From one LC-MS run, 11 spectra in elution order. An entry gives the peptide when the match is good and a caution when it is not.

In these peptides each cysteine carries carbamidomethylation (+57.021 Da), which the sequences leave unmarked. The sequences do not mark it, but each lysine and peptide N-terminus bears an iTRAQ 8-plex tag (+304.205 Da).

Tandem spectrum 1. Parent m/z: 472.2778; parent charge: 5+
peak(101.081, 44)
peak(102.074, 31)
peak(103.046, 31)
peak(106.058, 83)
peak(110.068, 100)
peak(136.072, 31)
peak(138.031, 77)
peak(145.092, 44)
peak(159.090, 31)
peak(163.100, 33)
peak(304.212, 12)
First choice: no reliable match

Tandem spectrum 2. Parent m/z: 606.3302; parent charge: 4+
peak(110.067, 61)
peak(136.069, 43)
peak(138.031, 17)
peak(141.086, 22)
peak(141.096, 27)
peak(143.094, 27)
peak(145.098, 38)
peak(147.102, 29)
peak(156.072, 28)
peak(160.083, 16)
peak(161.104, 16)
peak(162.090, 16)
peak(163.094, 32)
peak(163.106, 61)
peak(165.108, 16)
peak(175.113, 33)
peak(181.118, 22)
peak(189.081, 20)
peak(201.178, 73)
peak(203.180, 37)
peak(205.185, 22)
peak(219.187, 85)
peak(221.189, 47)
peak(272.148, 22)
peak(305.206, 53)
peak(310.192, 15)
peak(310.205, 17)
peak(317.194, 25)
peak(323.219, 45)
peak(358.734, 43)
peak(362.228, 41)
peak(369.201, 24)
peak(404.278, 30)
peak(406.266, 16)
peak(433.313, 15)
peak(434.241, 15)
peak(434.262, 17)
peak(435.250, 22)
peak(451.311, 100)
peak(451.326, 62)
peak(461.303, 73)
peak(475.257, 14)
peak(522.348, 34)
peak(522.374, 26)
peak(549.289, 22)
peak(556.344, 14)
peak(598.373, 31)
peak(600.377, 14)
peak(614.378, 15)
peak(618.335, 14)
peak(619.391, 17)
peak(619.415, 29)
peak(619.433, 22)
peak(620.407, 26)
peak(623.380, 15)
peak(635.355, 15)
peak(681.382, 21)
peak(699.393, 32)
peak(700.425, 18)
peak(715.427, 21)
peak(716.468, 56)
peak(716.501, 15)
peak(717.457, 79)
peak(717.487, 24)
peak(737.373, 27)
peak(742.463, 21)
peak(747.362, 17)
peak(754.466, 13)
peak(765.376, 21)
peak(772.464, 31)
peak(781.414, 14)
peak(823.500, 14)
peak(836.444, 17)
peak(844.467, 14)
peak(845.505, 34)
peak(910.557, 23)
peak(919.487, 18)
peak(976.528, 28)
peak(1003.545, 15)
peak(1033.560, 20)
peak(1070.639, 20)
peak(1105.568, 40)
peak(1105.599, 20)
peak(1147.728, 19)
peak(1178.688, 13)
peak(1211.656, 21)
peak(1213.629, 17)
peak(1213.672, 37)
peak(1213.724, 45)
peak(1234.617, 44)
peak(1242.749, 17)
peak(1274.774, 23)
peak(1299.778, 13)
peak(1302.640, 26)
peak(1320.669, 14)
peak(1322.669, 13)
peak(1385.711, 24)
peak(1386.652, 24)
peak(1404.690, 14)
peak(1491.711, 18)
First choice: VAGESM[Oxidation]GHFVLEEPPAK
Confidence in the match: 0.40
Fragment assignments: y1 (451.311); y4 (716.468); y4++ (358.734); y5 (845.505); y2 (522.348); b1 (404.278); y3 (619.415); y3++ (310.205)

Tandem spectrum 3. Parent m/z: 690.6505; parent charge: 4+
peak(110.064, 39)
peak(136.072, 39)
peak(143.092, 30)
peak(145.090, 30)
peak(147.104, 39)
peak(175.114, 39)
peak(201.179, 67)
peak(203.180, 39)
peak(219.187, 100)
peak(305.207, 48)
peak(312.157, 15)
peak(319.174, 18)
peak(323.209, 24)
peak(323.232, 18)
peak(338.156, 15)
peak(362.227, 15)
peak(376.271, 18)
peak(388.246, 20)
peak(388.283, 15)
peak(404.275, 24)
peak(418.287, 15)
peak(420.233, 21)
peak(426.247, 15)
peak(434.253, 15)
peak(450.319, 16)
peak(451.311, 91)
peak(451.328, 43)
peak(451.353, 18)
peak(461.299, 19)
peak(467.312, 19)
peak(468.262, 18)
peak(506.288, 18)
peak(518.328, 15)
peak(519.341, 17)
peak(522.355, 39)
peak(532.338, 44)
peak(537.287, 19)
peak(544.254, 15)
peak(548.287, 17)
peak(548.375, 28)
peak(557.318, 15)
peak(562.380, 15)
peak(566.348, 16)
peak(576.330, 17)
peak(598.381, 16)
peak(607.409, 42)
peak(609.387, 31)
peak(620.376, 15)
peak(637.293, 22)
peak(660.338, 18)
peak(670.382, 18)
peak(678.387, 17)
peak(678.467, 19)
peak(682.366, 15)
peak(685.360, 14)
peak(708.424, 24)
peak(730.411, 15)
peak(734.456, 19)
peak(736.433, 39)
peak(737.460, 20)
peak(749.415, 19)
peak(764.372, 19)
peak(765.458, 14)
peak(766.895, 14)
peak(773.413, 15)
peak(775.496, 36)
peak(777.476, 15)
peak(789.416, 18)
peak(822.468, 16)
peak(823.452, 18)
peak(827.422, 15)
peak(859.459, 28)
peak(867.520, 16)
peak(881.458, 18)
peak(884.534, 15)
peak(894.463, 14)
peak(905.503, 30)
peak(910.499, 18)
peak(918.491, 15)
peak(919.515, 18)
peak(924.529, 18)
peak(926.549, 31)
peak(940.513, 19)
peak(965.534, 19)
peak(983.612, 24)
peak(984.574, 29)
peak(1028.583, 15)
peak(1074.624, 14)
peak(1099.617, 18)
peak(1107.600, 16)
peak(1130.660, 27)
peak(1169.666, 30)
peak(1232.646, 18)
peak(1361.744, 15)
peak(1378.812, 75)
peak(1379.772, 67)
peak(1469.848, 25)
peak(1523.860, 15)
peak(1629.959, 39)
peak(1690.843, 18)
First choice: LNFGSTTTAKPGNSPAGVK
Confidence in the match: 0.65
Fragment assignments: y1 (451.311); b2 (532.338); y3 (607.409); b4 (736.433); b10 (1629.959); y5 (775.496); y9 (1130.660); y5++ (388.246); b13-H2O++ (940.513); b5 (823.452); y9-NH3++ (557.318)

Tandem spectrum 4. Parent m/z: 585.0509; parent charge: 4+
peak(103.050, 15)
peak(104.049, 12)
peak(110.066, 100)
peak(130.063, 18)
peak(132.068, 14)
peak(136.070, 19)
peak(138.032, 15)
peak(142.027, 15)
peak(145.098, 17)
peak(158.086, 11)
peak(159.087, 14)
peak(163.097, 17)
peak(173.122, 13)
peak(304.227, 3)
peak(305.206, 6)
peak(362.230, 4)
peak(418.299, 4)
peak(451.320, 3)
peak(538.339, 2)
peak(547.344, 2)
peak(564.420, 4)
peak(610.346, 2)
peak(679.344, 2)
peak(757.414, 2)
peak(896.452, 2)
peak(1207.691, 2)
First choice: no confident match

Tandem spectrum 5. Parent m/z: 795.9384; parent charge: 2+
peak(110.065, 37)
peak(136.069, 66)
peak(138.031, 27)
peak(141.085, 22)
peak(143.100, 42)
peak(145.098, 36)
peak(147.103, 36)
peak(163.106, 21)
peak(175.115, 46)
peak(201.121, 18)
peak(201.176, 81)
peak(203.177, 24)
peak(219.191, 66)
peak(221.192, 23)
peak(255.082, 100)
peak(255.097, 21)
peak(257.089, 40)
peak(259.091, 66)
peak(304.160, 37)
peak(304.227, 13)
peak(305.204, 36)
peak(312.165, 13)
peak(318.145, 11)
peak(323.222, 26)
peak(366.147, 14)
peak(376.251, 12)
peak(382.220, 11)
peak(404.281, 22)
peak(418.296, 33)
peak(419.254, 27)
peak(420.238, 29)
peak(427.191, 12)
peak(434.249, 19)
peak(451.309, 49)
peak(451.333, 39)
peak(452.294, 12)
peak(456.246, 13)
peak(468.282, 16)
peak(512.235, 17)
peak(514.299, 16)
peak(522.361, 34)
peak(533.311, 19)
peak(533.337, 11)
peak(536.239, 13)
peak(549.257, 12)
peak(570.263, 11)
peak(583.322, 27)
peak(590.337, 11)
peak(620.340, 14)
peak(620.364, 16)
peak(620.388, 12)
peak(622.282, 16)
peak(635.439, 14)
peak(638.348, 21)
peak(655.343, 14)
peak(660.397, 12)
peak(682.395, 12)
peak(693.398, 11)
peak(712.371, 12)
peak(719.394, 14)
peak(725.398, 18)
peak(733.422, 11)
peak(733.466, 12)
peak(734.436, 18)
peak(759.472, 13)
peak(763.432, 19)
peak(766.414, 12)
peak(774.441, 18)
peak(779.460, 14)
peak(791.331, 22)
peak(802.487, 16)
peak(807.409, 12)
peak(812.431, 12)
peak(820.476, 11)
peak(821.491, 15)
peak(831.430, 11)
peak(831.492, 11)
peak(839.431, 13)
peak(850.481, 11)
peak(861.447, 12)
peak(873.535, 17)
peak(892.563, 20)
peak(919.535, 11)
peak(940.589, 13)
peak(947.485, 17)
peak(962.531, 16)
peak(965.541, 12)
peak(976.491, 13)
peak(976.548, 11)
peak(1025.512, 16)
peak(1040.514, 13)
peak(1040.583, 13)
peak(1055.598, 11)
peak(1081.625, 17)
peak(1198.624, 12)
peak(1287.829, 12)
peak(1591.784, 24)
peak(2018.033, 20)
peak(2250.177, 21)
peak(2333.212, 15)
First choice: unassigned

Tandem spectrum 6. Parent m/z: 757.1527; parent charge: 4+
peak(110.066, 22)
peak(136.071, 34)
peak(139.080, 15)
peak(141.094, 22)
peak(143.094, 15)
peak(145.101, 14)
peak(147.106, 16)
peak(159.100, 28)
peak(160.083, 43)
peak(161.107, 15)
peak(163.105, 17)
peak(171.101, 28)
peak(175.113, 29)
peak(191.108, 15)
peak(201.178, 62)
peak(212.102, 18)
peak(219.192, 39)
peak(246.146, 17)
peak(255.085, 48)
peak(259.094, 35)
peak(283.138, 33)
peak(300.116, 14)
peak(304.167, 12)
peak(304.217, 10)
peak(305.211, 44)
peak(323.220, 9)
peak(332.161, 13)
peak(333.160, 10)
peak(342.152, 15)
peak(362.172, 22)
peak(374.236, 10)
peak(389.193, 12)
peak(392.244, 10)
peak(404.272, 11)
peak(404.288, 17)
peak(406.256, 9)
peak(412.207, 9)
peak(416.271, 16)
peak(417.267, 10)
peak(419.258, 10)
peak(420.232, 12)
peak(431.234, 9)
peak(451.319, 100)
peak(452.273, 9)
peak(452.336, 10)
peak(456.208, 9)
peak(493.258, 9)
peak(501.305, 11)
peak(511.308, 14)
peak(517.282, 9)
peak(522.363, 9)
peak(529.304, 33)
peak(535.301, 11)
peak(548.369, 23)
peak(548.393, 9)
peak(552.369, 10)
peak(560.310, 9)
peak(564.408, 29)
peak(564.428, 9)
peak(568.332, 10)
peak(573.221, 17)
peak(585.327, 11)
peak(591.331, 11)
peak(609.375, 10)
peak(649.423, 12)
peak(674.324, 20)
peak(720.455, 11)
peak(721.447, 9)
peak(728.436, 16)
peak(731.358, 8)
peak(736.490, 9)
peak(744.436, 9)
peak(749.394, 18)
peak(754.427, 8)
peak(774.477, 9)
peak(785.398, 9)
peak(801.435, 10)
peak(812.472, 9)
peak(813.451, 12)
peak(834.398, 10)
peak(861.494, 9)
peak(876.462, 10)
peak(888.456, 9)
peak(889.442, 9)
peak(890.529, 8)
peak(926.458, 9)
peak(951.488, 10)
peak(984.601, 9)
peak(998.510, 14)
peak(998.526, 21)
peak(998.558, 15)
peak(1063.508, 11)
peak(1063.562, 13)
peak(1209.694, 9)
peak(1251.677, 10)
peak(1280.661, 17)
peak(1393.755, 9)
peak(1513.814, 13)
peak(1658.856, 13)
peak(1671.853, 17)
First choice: SHPWWPGQIYDPSDASDFALK
Confidence in the match: 0.90
Fragment assignments: y1 (451.319); b2 (529.304); y2 (564.408); b11 (1671.853); b8 (1280.661); b5 (998.510); a2 (501.305); b1 (392.244); b9 (1393.755)

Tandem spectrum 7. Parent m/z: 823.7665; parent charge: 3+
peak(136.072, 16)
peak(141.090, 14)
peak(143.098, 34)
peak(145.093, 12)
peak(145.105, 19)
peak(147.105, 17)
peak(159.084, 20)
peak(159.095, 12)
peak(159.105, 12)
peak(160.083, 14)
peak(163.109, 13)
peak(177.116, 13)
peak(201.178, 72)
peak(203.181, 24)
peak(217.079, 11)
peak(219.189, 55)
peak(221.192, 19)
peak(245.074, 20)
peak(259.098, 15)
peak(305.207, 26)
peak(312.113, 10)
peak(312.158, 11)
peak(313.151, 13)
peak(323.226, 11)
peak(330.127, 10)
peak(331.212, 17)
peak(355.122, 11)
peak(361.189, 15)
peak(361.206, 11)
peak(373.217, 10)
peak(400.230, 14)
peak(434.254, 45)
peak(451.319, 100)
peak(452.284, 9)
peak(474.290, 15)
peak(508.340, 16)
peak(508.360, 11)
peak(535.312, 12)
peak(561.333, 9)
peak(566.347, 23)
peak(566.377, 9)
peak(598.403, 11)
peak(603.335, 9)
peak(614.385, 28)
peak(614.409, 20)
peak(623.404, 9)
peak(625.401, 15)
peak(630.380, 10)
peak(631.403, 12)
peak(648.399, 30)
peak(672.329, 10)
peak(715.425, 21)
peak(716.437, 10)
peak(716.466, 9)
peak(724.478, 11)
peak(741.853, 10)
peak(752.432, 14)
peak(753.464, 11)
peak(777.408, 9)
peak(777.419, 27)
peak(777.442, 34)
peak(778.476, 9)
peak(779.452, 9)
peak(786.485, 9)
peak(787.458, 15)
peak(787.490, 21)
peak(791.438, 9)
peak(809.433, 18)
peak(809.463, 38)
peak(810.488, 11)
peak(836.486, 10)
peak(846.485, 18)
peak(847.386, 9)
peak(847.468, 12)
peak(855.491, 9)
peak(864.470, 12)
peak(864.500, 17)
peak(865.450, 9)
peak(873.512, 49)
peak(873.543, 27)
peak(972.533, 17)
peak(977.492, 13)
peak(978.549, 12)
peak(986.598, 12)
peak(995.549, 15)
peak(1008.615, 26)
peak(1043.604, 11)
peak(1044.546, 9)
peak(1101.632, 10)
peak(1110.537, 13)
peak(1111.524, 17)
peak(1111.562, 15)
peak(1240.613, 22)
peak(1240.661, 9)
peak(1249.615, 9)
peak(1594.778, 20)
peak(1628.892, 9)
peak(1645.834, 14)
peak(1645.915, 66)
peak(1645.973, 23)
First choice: none found

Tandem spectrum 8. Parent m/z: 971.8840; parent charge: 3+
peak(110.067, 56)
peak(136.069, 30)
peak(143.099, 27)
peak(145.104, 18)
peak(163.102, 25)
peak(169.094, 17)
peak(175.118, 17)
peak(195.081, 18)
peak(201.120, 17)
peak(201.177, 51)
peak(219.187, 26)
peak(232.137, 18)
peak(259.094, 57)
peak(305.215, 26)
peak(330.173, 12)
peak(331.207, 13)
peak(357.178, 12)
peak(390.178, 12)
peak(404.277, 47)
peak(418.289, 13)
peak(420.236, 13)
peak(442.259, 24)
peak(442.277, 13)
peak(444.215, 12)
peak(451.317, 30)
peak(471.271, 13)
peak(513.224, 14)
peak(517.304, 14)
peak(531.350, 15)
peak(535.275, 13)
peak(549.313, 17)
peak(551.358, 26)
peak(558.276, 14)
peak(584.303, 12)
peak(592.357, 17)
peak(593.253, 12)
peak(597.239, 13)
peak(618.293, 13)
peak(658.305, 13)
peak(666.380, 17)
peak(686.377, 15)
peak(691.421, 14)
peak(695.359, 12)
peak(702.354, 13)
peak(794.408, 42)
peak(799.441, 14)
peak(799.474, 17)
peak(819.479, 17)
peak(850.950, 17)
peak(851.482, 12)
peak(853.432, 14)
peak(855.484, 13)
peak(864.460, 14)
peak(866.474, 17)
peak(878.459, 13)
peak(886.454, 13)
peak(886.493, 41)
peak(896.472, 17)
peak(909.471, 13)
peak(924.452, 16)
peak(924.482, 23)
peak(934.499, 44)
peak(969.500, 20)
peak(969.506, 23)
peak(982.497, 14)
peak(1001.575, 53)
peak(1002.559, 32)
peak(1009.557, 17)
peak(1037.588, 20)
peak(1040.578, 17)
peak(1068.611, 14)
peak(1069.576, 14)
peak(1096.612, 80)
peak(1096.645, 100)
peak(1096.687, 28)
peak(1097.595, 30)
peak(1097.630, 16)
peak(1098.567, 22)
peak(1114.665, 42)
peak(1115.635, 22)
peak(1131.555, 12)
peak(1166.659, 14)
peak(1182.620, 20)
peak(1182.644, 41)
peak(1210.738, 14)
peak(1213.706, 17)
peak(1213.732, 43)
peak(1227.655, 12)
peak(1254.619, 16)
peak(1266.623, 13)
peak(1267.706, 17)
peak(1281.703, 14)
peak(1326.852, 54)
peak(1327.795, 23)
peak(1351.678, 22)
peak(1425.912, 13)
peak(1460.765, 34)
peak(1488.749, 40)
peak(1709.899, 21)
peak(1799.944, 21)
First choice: VFDEELQEGHVLVLPQNFAVAVR
Confidence in the match: 0.60
Fragment assignments: b1 (404.277); b11++ (794.408); b10 (1488.749); y10-NH3 (1097.595); b2 (551.358); intact tag (305.215); b9 (1351.678); b13 (1799.944); a5 (896.472); b12++ (850.950); y16-NH3++ (866.474); y1 (175.118); b3 (666.380); y11 (1213.706); y10-NH3++ (549.313); b5 (924.452); b16++ (1069.576)
Probably co-isolated: HAGDLGNVNVGDDGTVSFSISDSQIPLSGPNSIVGR/4 at m/z 972.26, with y8 (799.441); b7 (969.506); y11 (1096.612); b9 (1182.620)

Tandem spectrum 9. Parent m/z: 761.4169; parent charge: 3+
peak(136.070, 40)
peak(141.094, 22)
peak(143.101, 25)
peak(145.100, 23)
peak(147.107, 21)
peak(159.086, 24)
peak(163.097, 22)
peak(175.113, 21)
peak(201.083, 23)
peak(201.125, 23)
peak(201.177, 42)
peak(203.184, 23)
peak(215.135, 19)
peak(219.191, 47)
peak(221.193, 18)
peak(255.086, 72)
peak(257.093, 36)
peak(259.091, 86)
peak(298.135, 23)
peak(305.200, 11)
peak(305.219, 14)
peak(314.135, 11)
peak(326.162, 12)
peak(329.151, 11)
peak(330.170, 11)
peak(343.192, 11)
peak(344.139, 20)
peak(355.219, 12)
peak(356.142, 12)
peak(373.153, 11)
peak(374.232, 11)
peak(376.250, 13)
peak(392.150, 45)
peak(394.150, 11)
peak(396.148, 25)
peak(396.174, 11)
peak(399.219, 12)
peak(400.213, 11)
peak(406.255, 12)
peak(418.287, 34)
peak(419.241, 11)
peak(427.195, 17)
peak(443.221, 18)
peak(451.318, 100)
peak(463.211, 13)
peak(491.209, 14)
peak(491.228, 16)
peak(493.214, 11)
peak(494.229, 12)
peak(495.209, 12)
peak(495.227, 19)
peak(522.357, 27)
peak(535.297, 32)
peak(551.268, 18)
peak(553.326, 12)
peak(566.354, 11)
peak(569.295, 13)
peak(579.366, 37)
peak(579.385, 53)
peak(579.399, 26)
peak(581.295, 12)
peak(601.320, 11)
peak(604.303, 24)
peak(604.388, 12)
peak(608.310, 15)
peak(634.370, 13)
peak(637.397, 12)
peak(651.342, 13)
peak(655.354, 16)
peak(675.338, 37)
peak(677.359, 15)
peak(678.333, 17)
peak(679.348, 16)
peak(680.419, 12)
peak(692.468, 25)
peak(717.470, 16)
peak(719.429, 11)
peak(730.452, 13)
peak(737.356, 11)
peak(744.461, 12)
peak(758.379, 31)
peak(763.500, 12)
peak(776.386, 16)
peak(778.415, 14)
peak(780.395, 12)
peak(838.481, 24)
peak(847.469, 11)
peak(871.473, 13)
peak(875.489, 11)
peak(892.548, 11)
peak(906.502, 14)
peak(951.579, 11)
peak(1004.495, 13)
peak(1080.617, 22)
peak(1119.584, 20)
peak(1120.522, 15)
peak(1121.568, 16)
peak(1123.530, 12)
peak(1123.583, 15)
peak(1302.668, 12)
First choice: unassigned

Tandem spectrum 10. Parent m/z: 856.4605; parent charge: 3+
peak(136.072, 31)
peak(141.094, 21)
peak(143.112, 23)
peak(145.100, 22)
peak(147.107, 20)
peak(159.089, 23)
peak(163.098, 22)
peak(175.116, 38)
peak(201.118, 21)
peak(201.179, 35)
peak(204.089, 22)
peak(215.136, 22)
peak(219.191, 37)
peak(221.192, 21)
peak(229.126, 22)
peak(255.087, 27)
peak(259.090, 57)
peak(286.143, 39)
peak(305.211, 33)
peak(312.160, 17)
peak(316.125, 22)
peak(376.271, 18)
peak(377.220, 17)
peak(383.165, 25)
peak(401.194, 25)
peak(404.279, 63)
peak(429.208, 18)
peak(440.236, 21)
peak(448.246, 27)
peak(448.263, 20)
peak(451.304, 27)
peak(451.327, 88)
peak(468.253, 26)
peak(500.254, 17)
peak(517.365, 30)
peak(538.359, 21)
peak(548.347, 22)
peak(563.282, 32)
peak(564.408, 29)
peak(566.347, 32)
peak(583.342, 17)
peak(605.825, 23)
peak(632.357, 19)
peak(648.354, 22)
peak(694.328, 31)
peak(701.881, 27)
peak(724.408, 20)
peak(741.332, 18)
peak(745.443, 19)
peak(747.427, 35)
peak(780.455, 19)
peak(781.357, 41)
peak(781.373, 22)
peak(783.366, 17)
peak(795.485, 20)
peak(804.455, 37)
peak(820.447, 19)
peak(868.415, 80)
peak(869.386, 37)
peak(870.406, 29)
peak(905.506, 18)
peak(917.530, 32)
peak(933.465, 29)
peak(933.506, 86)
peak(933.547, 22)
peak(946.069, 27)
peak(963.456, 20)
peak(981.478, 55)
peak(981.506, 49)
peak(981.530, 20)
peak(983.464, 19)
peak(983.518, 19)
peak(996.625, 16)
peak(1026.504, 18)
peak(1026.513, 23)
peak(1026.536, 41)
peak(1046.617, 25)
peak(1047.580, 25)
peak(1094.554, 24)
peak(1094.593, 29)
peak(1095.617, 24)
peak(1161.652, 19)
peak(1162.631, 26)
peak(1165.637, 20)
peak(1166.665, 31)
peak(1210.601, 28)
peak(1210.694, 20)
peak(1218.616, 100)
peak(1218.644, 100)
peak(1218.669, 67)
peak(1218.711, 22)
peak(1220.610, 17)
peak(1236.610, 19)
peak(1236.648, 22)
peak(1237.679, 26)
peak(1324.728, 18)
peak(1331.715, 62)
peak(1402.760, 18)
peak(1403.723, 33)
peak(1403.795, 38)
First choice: no peptide assigned

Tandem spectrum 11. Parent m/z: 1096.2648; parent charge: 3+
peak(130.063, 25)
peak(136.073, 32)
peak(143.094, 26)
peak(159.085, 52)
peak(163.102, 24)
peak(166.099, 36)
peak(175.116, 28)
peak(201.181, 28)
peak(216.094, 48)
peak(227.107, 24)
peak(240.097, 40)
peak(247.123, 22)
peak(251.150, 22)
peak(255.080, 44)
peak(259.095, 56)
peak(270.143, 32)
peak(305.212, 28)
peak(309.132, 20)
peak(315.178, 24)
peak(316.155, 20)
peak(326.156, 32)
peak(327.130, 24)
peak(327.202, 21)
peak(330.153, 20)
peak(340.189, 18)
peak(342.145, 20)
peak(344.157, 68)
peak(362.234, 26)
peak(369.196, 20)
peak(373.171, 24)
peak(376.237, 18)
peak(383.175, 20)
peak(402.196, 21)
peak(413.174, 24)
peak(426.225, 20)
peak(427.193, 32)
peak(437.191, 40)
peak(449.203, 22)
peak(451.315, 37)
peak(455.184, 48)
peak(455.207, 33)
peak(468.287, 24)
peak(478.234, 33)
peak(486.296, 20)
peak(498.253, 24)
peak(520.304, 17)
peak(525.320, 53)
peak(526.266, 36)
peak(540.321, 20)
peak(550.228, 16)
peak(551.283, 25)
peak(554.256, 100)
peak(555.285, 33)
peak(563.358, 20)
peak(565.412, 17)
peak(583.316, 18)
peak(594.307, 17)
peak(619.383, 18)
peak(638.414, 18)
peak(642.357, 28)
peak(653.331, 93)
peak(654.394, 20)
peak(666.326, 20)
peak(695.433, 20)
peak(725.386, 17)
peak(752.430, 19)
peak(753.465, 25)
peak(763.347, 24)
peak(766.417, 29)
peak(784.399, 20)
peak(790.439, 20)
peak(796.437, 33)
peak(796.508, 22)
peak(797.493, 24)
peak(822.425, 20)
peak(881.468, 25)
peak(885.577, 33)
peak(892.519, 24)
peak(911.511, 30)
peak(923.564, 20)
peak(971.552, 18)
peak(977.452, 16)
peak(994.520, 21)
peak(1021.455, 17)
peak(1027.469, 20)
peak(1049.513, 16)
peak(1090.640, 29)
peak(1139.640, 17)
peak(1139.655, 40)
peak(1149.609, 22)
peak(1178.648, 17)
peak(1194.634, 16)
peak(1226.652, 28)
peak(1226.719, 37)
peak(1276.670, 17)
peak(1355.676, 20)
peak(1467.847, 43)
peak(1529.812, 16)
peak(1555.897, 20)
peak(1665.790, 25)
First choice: unknown

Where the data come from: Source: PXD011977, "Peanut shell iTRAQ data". This one is from Arachis hypogaea. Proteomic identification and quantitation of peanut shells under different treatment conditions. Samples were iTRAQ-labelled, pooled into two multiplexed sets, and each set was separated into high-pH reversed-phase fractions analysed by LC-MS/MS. Sample conditions: run type: fraction series; material: shell; extract: high-pH reversed-phase peptide fraction; itraq channels: mixed treatment conditions. Enzyme used for proteolysis: trypsin. Acquisition was done on TripleTOF 5600.